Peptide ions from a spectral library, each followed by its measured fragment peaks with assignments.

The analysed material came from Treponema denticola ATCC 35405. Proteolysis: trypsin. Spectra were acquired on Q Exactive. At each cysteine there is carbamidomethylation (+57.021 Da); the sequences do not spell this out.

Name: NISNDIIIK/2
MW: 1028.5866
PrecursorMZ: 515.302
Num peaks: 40
120.081 43
129.102 70 y1-H2O
130.086 26 y1-NH3
136.076 21
141.102 21
147.113 43 y1
155.118 31
157.097 7
157.134 7
173.128 8
175.119 17
183.113 29
183.149 10
185.092 9
197.165 7
199.181 8
200.139 100 a2
201.123 12
202.082 10
211.144 6
213.087 6
227.175 7
228.134 12 b2
229.118 6
244.166 11
260.197 17 y2
262.140 6
317.109 60 int. SND
318.181 9
343.162 10 int. NDI
357.249 6
359.192 29
373.281 12 y3
385.172 7
402.199 17
430.193 35 int. ISND
440.178 9
525.269 6
543.277 12
802.469 16 y7
Estimated confidence: 0.95